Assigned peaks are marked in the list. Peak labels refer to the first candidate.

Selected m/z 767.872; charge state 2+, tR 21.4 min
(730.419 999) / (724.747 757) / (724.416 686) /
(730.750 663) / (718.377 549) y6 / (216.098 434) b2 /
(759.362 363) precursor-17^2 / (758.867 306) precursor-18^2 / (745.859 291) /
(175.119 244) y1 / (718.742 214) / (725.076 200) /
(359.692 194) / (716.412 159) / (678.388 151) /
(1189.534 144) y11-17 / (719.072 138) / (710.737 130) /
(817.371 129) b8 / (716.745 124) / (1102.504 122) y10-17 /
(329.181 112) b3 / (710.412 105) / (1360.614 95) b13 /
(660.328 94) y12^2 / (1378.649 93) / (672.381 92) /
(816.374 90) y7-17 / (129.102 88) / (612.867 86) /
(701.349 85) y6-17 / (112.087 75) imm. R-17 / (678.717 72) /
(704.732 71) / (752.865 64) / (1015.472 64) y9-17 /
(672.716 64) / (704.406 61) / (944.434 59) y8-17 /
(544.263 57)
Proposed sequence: TNLSSAQDSGGWRR
Confidence: high, 90%
Modifications: none; Molecular formula: C62H99N23O23; Monoisotopic mass: 1533.7284 Da; Cleavages seen: 4 of 13

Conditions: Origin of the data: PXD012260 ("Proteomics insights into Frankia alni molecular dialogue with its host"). Sample source (organism): Frankia alni ACN14a. Sample details: strain: ACN14a. Protein cleavage by trypsin. The instrument used was Q Exactive.